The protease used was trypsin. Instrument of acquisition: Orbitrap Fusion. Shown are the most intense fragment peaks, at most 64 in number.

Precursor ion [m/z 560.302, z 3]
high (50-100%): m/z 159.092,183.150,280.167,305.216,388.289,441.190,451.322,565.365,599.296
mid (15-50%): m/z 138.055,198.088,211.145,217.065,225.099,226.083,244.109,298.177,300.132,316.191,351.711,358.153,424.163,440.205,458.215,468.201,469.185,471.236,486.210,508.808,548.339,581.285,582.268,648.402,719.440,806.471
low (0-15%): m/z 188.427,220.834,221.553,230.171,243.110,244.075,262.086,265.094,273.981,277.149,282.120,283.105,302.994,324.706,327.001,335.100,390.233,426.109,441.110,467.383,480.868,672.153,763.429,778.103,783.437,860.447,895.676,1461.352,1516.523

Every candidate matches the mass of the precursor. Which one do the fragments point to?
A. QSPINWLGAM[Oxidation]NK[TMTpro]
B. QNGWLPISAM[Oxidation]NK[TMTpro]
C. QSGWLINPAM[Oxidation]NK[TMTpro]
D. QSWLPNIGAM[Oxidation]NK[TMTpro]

Answer: B
Count the b and y ions that match: 3 for A, 7 for B, 3 for C and 3 for D.

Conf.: 0.99
What each peak is: 451.322: y1+; 565.365: y2+; 783.437: y4+; 243.110: b2+; 300.132: b3+; 486.210: b4+; 599.296: b5+; 548.339: y2-NH3+; 648.402: y3-CH4SO+; 719.440: y4-CH4SO+; 806.471: y5-CH4SO+; 225.099: b2-H2O+; 226.083: b2-NH3+; 282.120: b3-H2O+; 283.105: b3-NH3+; 468.201: b4-H2O+; 469.185: b4-NH3+; 581.285: b5-H2O+; 582.268: b5-NH3+; 458.215: a4+; 280.167: int(PIS-H2O); 298.177: int(PIS); 358.153: int(NGW); 471.236: int(NGWL); 159.092: Imm-W; 305.216: tag ion